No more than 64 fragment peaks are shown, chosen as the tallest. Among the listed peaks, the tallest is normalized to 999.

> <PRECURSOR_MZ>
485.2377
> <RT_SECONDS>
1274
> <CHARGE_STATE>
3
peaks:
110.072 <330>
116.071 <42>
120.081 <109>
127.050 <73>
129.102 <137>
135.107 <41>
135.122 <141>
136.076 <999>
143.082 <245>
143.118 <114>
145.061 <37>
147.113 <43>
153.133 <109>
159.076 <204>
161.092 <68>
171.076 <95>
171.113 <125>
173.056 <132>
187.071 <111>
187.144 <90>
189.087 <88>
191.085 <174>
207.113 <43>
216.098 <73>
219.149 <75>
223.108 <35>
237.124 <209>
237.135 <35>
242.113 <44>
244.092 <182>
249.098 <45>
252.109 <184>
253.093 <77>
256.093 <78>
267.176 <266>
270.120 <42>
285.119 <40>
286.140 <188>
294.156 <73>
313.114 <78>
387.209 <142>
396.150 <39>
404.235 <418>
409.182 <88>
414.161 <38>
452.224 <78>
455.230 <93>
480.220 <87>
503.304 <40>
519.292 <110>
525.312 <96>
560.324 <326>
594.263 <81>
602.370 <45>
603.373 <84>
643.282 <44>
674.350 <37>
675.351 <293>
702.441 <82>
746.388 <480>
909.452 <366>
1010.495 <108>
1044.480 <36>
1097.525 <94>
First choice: LGDASTYADGVHNK[Label:13C(6)]
Confidence: firm, 99%
Chemical formula: C55[13C]6H94N18O23
Calculated mass: 1452.6941 Da
Error: -1.9 ppm
Bond coverage: 12 of 13
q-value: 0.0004
Residues the ladder does not order: L1-G2
Fragment annotation:
110.072: imm(H)
135.122: y1-H2O
136.076: imm(Y)
143.118: a2
145.061: GD-CO internal
153.133: y1
159.076: AS internal
161.092: ST-CO internal
171.076: ST-H2O internal
171.113: b2
173.056: GD internal
187.071: DA internal
189.087: ST internal
237.135: VH internal
244.092: GDA internal
252.109: HN internal
267.176: y2
286.140: b3
294.156: GVH internal
387.209: y3-NH3
404.235: y3
409.182: DGVH internal
455.230: y8++
503.304: y4
560.324: y5
675.351: y6
746.388: y7
909.452: y8
1010.495: y9
1097.525: y10

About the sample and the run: The material is from Mus musculus. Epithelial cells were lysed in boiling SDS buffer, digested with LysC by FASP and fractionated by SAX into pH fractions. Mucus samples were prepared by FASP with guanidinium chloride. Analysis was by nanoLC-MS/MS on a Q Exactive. Experimental condition: treatment: germ-free. Which fragmentation method? HCD.